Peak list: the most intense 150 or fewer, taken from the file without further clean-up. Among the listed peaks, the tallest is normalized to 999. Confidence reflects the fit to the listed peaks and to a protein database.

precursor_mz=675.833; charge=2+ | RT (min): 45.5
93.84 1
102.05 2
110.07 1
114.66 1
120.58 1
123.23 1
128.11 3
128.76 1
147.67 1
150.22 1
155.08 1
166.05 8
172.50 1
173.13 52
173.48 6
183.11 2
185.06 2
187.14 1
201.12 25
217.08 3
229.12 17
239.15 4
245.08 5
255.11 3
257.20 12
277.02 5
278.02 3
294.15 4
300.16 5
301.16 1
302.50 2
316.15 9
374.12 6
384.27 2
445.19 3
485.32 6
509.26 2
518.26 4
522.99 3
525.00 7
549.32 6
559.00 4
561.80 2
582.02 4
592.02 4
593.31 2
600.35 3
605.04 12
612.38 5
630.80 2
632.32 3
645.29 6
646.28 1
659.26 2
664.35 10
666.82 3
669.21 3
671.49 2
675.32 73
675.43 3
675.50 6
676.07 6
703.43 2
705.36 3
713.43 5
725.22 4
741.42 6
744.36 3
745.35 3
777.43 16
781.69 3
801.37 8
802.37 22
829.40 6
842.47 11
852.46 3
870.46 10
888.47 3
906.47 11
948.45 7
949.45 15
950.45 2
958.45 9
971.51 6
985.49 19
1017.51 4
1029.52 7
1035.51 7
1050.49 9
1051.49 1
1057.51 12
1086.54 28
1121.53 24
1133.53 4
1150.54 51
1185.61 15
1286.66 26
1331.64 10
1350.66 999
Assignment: SLDEELDRVKM(ox) - very likely
Chemical formula: C55H95N15O22S
Calculated mass: 1349.6497 Da
Protein match: Stomatin-like protein 2, mitochondrial (STOML2, Q9UJZ1)
Residues: 345-355
Organism: Homo sapiens
Observed mass: 1349.651 Da
Residues whose order the peaks leave open: none
Explained peaks: p = 1350.66, a2 = 173.13, y9 = 1150.54, y9-CH4SO = 1086.54, b2 = 201.12, y6 = 777.43, b10 = 1185.61, b9 = 1057.51, y7-CH4SO = 842.47, y7 = 906.47, y5 = 664.35, b3 = 316.15, b8 = 958.45, y1 = 166.05, a9 = 1029.52, y8 = 1035.51, y8-CH4SO = 971.51, y4 = 549.32, y4-CH4SO = 485.32, y6-CH4SO = 713.43, y2 = 294.15, y8++ = 518.26, y8-H2O = 1017.51, y7-H2O = 888.47, p-H2O++ = 666.82, y10++ = 632.32, b4 = 445.19, y5-CH4SO = 600.35, y8-H2O++ = 509.26, immonium E = 102.05, b2-H2O = 183.11, b10++ = 593.31

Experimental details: The biological material was derived from Homo sapiens. Sample details: run type: fraction series; strain: SK-N-MC expressing HLA-A*02:01; material: cells; health: Ewing sarcoma; treatment: untreated; extract: HLA class I peptides (bb7.2 immunoprecipitation); fraction: 2. Proteolytic digestion was not part of the sample preparation. What were the spectra measured on? Orbitrap Fusion.